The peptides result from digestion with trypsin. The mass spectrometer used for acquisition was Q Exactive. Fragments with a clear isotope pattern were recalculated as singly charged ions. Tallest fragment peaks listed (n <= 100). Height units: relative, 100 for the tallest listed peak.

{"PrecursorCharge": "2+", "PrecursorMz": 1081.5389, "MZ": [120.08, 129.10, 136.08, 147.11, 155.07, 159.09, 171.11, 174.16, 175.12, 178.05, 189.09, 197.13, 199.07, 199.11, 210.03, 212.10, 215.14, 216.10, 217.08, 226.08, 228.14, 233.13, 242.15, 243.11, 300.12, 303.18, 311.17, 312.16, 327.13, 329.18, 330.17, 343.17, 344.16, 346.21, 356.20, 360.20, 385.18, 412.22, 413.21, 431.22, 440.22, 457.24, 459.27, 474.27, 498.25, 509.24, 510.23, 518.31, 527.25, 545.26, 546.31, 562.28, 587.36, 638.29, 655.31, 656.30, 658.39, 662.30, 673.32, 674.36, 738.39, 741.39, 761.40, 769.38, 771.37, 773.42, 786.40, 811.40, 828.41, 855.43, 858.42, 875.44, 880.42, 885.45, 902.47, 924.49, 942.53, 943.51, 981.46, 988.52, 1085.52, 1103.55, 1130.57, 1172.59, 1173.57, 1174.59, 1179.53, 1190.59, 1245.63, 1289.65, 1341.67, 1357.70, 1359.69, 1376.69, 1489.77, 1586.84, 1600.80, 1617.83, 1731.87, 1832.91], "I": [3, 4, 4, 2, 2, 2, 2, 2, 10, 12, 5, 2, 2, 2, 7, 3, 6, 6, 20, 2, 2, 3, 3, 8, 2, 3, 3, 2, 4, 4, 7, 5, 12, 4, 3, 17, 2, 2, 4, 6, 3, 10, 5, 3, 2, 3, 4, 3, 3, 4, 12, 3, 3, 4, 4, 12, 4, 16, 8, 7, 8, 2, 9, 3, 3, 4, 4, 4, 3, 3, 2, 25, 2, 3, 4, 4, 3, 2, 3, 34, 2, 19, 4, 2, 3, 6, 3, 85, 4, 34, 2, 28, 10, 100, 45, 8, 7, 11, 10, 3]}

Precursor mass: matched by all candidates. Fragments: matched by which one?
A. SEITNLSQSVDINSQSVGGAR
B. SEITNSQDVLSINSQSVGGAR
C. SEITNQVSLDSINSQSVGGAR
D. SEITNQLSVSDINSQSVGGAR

SEITNQLSVSDINSQSVGGAR, listed as D. Matched b and y ions stand at 18 for A, 16 for B, 19 for C and 23 for D.

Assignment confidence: high
Marked peaks: 175.12 is y1; 189.09 is a2; 197.13 is int(IT-H2O); 199.07 is b2-H2O; 215.14 is int(IT); 216.10 is int(TN); 217.08 is b2; 228.14 is int(IN); 242.15 is int(QL); 243.11 is int(NQ); 303.18 is y3; 311.17 is int(ITN-H2O); 312.16 is b3-H2O; 329.18 is int(ITN); 330.17 is b3; 343.17 is int(DIN); 344.16 is int(TNQ); 356.20 is int(NQL); 360.20 is y4; 413.21 is b4-H2O; 431.22 is b4; 457.24 is int(ITNQ); 459.27 is y5; 527.25 is b5-H2O; 545.26 is b5; 546.31 is y6; 655.31 is b6-H2O; 656.30 is b6-NH3; 673.32 is b6; 674.36 is y7; 761.40 is y8; 769.38 is b7-NH3; 786.40 is b7; 855.43 is b8-H2O; 875.44 is y9; 988.52 is y10; 1103.55 is y11; 1173.57 is y12-NH3; 1190.59 is y12; 1289.65 is y13; 1376.69 is y14; 1489.77 is y15; 1600.80 is y16-NH3; 1617.83 is y16; 1731.87 is y17; 1832.91 is y18